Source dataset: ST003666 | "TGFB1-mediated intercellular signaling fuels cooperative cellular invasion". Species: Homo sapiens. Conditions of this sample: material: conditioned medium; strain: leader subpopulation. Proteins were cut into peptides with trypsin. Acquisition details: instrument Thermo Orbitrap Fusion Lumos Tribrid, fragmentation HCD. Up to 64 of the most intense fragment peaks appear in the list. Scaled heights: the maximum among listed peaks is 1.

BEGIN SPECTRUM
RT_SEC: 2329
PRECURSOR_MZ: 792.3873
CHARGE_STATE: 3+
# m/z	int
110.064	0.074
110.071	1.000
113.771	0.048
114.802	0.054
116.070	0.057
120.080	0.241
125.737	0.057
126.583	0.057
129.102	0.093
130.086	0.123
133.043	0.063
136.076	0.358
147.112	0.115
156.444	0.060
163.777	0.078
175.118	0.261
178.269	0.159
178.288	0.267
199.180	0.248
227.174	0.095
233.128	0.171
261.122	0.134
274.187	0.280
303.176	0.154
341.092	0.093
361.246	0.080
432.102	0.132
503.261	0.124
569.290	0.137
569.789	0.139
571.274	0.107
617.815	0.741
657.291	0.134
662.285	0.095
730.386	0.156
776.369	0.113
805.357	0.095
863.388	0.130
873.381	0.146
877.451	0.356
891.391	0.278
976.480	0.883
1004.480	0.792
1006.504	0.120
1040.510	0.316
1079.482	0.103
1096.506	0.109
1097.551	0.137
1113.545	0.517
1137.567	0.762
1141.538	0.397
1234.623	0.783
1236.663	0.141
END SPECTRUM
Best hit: REEAGGGFSLHPPYFNLAEGAR
ID confidence: confident
Elemental formula: C106H155N31O32
Precursor mass error: -2.3 ppm
Bonds covered: 11 of 21
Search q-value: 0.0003
Source protein: Laminin subunit alpha-5 (LAMA5, O15230)
Location: 36-57
Fragment annotation: 110.071 = immonium H, 120.080 = immonium F, 136.076 = immonium Y, 175.118 = y(1), 233.128 = internal-PY-28, 261.122 = internal-PY, 303.176 = y(3), 503.261 = y(5), 569.290 = y(10)^2, 569.789 = y(10)^2 isotope, 571.274 = b(11)^2, 617.815 = y(11)^2, 657.291 = b(7), 730.386 = y(7), 873.381 = b(9)-18, 877.451 = y(8), 891.391 = b(9), 976.480 = a(10), 1004.480 = b(10), 1040.510 = y(9), 1113.545 = a(11), 1137.567 = y(10), 1141.538 = b(11), 1234.623 = y(11)